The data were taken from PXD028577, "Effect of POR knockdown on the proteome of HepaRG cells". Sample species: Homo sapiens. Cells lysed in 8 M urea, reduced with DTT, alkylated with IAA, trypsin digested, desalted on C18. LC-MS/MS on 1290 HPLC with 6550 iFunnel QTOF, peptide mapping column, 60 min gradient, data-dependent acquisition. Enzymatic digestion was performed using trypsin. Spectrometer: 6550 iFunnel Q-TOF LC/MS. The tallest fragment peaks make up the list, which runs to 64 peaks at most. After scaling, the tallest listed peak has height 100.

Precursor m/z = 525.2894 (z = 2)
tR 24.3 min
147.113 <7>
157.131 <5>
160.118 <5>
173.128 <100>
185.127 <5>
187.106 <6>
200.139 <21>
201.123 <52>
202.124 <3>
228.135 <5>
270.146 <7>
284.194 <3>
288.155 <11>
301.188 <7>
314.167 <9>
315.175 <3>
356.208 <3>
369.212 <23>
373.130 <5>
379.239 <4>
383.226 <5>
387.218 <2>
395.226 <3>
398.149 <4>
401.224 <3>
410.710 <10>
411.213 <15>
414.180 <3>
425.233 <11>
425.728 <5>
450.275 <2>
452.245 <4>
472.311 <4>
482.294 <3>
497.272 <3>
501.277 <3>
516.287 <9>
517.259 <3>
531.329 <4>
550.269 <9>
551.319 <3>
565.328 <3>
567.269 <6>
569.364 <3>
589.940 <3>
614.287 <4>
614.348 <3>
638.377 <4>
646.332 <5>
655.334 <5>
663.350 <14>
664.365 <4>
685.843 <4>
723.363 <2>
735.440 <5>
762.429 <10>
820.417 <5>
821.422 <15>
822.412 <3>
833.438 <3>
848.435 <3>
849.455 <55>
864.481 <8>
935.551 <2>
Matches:
1. TVSVLNGGFR (almost certain, 99%)
Modifications: none
Monoisotopic mass: 1048.5665 Da
Mass error: -2.2 ppm
Backbone bonds with an ion: 5 of 9
Protein's organism: Homo sapiens
Stretches of unproven order: T1-V2, G7-R10
Assignments:
147.113 <7> "none"
157.131 <5> "none"
160.118 <5> "none"
173.128 <100> "a2"
185.127 <5> "none"
187.106 <6> "internal VS"
200.139 <21> "internal LN-CO"
201.123 <52> "b2"
202.124 <3> "b2 M+1"
228.135 <5> "internal LN"
270.146 <7> "b3-H2O"
284.194 <3> "none"
288.155 <11> "b3"
301.188 <7> "none"
314.167 <9> "none"
315.175 <3> "none"
356.208 <3> "none"
369.212 <23> "b4-H2O"
373.130 <5> "none"
379.239 <4> "none"
383.226 <5> "none"
387.218 <2> "b4"
395.226 <3> "none"
398.149 <4> "none"
401.224 <3> "none"
410.710 <10> "none"
411.213 <15> "none"
414.180 <3> "none"
425.233 <11> "y8++"
425.728 <5> "none"
450.275 <2> "none"
452.245 <4> "none"
472.311 <4> "none"
482.294 <3> "b5-H2O"
497.272 <3> "none"
501.277 <3> "none"
516.287 <9> "precursor-H2O++"
517.259 <3> "none"
531.329 <4> "none"
550.269 <9> "y5"
551.319 <3> "none"
565.328 <3> "none"
567.269 <6> "none"
569.364 <3> "none"
589.940 <3> "none"
614.287 <4> "none"
614.348 <3> "b6"
638.377 <4> "none"
646.332 <5> "y6-NH3"
655.334 <5> "none"
663.350 <14> "y6"
664.365 <4> "none"
685.843 <4> "none"
723.363 <2> "none"
735.440 <5> "none"
762.429 <10> "y7"
820.417 <5> "none"
821.422 <15> "none"
822.412 <3> "none"
833.438 <3> "none"
848.435 <3> "none"
849.455 <55> "y8"
864.481 <8> "none"
935.551 <2> "none"